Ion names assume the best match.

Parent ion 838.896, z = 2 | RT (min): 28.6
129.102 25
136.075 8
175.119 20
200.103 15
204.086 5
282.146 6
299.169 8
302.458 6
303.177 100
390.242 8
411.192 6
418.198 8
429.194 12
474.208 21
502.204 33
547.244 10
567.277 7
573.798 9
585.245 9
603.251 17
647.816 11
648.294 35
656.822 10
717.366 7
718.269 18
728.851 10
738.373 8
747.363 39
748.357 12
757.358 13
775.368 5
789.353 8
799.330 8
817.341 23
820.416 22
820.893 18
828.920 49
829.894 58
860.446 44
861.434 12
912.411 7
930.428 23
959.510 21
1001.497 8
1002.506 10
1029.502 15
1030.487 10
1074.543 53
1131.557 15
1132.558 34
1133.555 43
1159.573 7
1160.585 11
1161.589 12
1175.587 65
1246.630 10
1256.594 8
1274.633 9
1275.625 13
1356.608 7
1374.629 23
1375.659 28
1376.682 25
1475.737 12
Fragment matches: 175.119 = y1, 303.177 = y2, 418.198 = y3, 547.244 = y4, 648.294 = y5, 747.363 = y6, 860.446 = y7, 959.510 = y8, 1074.543 = y9, 1175.587 = y10, 656.822 = y11 2+, 728.851 = y13 2+, 757.358 = y14 2+, 502.204 = b5, 603.251 = b6, 718.269 = b7, 817.341 = b8, 930.428 = b9, 1029.502 = b10, 1374.629 = b13, 647.816 = y11-H2O 2+, 748.357 = y14-H2O 2+, 585.245 = b6-H2O, 799.330 = b8-H2O, 912.411 = b9-H2O, 1356.608 = b13-H2O, 474.208 = a5, 789.353 = a8, 1001.497 = a10, 829.894 = precursor-H2O 2+, 136.075 = imm. Y, 1002.506 = a10 isotope
Best hit: YGSGHTDVIVTEDQR
Match probability: 99%
Mods: none | Formula: C70H109N21O27 | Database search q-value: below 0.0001 | Organism: Nasonia vitripennis | Precursor neutral mass: 1675.777 Da | Order not shown by the fragments: S3-G4

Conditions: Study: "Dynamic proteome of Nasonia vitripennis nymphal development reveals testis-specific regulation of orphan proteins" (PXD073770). Sample: Nasonia vitripennis. The sample was digested using trypsin. Acquired on Q Exactive HF.